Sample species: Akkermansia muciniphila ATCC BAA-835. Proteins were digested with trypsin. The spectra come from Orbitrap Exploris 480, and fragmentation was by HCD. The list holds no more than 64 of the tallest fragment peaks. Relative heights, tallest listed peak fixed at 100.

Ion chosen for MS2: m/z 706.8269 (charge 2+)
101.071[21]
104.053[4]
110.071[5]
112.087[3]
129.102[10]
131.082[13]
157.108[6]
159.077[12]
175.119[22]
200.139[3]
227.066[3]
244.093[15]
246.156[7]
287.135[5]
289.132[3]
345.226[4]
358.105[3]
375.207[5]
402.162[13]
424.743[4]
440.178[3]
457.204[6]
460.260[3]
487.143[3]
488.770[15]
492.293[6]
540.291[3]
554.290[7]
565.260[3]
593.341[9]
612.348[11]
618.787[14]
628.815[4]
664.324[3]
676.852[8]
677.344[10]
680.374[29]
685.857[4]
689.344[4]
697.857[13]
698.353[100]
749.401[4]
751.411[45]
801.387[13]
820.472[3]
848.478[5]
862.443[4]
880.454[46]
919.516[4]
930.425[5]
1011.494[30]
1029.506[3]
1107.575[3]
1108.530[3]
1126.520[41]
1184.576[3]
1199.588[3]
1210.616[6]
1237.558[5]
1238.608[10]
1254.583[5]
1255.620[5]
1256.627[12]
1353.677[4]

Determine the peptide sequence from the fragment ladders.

A neutral mass of 1411.639 Da follows from the precursor at m/z 706.8269 with charge 2+.

y-ion series, C-terminus onward, starting at 19.018 (water plus a proton):
y1 175.119: +156.101 = R
y2 246.156: +71.037 = A
y3 345.226: +99.070 = V
y4 492.293: +147.067 = F
y5 593.341: +101.048 = T
y6 680.374: +87.033 = S
y7 751.411: +71.037 = A
y8 880.454: +129.043 = E
y9 1011.494: +131.040 = M
y10 1126.520: +115.026 = D
y11 1254.583: +128.063 = Q
Step from the final y ion to the whole peptide (MH+): 158.06 = possibly A + S, or G + T (order not shown)

Take a proton (1.007) as the start and read the b series from the N-terminus:
b2 159.077: +158.070 = possibly A + S, or G + T (order not shown)
b3 287.135: +128.058 = Q
b4 402.162: +115.027 = D

Sequence with mass gaps: {158.070}QDMEASTFVAR.

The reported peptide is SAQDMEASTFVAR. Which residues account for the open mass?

158.070: SA, 158.069 by calculation
Its calculated mass is 1411.640 Da, and the precursor gives 1411.639.

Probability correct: 0.99
Marked peaks: {"175.119": "y_1", "246.156": "y_2", "345.226": "y_3", "492.293": "y_4", "593.341": "y_5", "680.374": "y_6", "751.411": "y_7", "880.454": "y_8", "1011.494": "y_9", "1126.520": "y_10", "1254.583": "y_11", "159.077": "b_2", "287.135": "b_3", "402.162": "b_4", "157.108": "y_1-18", "862.443": "y_8-18", "1237.558": "y_11-17", "618.787": "y_11-18^2", "131.082": "a_2", "244.093": "int(QD)", "101.071": "imm Q", "104.053": "imm M", "112.087": "imm R-17"}
Probable second peptide in the scan: RGGLVEHVAGMMR/2 at m/z 706.86, with y_5 565.260, b_6 612.348, y_6 664.324, b_7 749.401, y_7 801.387, b_8 848.478, b_9 919.516, y_8 930.425, b_11 1107.575, b_12 1238.608, y_12 1256.627